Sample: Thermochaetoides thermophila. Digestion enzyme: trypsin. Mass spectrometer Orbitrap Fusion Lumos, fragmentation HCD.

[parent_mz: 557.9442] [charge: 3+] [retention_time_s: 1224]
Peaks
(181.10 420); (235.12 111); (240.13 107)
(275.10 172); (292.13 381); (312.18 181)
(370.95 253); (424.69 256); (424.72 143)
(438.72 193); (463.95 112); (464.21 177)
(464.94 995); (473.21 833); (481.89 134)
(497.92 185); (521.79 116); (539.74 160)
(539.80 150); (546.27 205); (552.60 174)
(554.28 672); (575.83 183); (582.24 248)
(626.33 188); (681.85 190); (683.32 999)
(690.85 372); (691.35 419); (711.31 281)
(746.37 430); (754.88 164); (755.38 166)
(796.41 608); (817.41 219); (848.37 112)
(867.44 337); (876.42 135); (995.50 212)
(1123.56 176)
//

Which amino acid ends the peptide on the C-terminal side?
Residue: arginine (R).

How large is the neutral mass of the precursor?
Mass (neutral) 1670.811 Da, computed as (m/z − 1.00728) × 3.

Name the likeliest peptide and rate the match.
YQEKQQALENQHR
Confidence: 99%

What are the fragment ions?
275.10 (b2-NH3), 292.13 (b2), 312.18 (y2), 438.72 (b7++), 554.28 (y4), 626.33 (y10++), 681.85 (y11-H2O++), 683.32 (y5), 690.85 (y11++), 691.35 (y11++ 13C), 746.37 (y12-NH3++), 754.88 (y12++), 755.38 (y12++ 13C), 796.41 (y6), 867.44 (y7), 876.42 (b7), 995.50 (y8), 1123.56 (y9)